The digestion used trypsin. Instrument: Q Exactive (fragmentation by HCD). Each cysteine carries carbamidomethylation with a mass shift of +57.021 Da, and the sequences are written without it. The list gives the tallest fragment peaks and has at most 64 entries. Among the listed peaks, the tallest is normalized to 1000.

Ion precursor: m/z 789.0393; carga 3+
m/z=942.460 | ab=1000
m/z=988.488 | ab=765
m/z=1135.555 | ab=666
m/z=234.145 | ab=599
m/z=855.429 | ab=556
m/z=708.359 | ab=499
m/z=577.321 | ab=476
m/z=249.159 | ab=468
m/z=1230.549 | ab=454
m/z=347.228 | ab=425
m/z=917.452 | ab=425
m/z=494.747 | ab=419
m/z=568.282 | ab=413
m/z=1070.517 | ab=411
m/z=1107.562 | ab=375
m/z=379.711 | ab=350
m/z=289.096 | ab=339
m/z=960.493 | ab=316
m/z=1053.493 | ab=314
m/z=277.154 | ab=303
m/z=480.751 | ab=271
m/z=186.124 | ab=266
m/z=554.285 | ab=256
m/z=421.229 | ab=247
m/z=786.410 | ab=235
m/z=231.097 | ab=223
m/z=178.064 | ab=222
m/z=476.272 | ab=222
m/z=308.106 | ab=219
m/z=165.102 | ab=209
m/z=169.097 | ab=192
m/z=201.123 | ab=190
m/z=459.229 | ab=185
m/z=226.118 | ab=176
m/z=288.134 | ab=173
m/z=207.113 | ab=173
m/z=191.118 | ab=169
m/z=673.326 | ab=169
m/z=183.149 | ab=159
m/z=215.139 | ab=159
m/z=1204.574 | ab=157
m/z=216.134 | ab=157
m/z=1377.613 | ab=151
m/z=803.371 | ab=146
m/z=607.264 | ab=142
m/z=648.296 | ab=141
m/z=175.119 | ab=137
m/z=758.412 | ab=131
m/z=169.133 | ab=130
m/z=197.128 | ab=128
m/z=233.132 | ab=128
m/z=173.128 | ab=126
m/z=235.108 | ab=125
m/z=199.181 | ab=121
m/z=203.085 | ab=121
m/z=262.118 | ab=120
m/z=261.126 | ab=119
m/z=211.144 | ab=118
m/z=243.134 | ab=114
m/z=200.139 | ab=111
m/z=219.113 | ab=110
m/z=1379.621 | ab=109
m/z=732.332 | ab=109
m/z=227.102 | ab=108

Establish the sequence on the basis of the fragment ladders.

A neutral mass of 2364.096 Da follows from the precursor at m/z 789.0393 with charge 3+.

y series (read from the C-terminus; start 19.018, water plus a proton):
y2 234.145: +215.127 = a gap (could be K + S, in either order)
y3 347.228: +113.083 = L/I
y4 476.272: +129.044 = E
y5 577.321: +101.049 = T
y6 708.359: +131.038 = M
y7 855.429: +147.070 = F
y8 942.460: +87.031 = S
y9 1070.517: +128.057 = Q
y10 1230.549: +160.032 = C(+57.02)
y11 1377.613: +147.064 = F
What remains between the final y ion and the whole peptide (MH+)? 987.49 = residues left unassigned

b ions, from the N-terminus, starting at a proton (1.007):
b2 186.124: +185.117 = a gap (could be G + K, in either order)
b 673.326: +487.202 = residues left unassigned
b 786.410: +113.084 = L/I
b 917.452: +131.042 = M
b 988.488: +71.036 = A
b 1135.555: +147.067 = F

What the steps support is <gap 185.117><gap 487.202>LMAFCQSFMTEL<gap 215.127>; they leave the rest open. L is written for L/I.

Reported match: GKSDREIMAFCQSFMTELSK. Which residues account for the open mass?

The gap of 185.117 is GK, calculated 185.116.
The gap of 487.202 is SDRE, calculated 487.203.
The gap of 215.127 is SK, calculated 215.127.
Whole peptide: calculated 2364.091 Da, measured 2364.096.

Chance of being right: 99%
Peak assignments:
942.460 y8
988.488 b9
1135.555 b10
234.145 y2
855.429 y7
708.359 y6
577.321 y5
1230.549 y10
347.228 y3
917.452 b8
494.747 b9++
568.282 b10++
1070.517 y9
1107.562 a10
289.096 int(CQ)
960.493 a9
1053.493 y9-NH3
186.124 b2
786.410 b7
231.097 int(TE)
476.272 y4
308.106 int(FC)
169.097 b2-NH3
201.123 int(LS)
459.229 b8++
207.113 int(SF-CO)
191.118 int(AF-CO)
673.326 b6
215.139 int(EI-CO)
216.134 y2-H2O
1377.613 y11
607.264 y10-NH3++
648.296 b11++
758.412 a7
173.128 int(LS-CO)
235.108 int(SF)
203.085 int(MA)
243.134 int(EI)
219.113 int(AF)